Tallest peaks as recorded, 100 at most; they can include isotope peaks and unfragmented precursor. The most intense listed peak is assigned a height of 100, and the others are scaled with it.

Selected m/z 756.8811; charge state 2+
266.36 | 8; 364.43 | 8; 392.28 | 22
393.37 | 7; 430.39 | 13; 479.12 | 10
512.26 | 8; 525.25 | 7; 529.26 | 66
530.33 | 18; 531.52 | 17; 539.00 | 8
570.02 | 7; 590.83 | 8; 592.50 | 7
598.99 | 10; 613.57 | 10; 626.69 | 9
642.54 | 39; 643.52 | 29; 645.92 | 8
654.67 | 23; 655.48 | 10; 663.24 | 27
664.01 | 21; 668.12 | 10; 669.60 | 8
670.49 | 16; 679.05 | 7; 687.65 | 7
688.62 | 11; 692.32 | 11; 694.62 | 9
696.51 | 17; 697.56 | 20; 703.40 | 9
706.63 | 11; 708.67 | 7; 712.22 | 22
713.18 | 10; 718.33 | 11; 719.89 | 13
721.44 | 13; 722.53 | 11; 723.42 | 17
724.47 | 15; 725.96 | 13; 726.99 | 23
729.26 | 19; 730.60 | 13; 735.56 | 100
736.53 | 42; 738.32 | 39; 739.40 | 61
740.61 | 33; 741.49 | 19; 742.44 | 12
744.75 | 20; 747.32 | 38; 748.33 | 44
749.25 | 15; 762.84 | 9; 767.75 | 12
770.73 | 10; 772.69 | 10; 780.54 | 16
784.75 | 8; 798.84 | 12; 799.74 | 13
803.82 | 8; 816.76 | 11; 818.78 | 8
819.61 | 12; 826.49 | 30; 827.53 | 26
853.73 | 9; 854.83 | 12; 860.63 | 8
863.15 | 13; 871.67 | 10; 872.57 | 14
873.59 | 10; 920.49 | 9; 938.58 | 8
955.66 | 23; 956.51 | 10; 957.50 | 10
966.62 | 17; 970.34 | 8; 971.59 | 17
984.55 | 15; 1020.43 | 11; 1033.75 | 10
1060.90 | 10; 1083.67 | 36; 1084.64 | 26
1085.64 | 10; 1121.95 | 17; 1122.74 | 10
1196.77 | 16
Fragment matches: 392.28 (y3 +C[+57.0215]GR) | 529.26 (y4 +H) | 642.54 (y5 +L) | 826.49 (y7 +AL) | 955.66 (y8 +E) | 1083.67 (y9 +Q) | 1196.77 (y10 +L) | 706.63 (y12^2+ +SQ) | 430.39 (b4) | 687.65 (b6 +QE) | 871.67 (b8 +AL) | 984.55 (b9 +L) | 938.58 (y8-NH3) | 966.62 (b9-H2O) | 748.33 (precursor-H2O^2+) | 393.37 (y3 13C) | 956.51 (y8 13C) | 1084.64 (y9 13C)
ID: TSQLQEALLHC[+57.0215]GR
Match confidence: confident, 99%
Modifications: carbamidomethylation on C11
Mass error: -2.5 ppm
Organism: Mus musculus

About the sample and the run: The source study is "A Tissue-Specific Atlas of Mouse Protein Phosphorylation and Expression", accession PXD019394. The specimen is from Mus musculus. Experimental condition: run type: fraction series; material: brain; extract: whole proteome, in-gel tryptic digest; fraction: 1. Protein digestion was performed with trypsin. These are CID spectra acquired on LTQ Orbitrap. Fragments were measured at unit resolution, so match them within 0.5 m/z.